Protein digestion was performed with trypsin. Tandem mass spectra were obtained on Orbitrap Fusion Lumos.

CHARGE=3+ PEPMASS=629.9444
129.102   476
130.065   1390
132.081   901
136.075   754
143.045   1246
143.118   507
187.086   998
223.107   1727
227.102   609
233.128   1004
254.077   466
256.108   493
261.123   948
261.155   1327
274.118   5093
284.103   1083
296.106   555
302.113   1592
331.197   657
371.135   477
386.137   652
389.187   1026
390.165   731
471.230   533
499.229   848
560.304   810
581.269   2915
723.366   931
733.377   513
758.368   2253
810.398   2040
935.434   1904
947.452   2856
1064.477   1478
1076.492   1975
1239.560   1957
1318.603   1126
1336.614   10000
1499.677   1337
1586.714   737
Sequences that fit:
1. DWSYPYEHSYGLEGGK (confident, 99%)
Chemical formula: C87H114N20O28
Error: +0.1 ppm
Bonds covered: 10 of 15
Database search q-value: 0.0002
Neutral mass: 1886.811 Da
Residues whose order the peaks leave open: D1-W2, G11-E13, G14-K16
Peak annotations:
  129.102 y1-H2O
  136.075 immonium Y
  187.086 y4-NH3²⁺
  233.128 internal-YP-CO
  261.123 internal-YP
  261.155 y3
  274.118 a2
  284.103 b2-H2O
  302.113 b2
  371.135 b3-H2O
  390.165 internal-PYE
  560.304 y6
  723.366 y7
  810.398 y8
  947.452 y9
  1076.492 y10
  1239.560 y11
  1318.603 y12-H2O
  1336.614 y12
  1499.677 y13
  1586.714 y14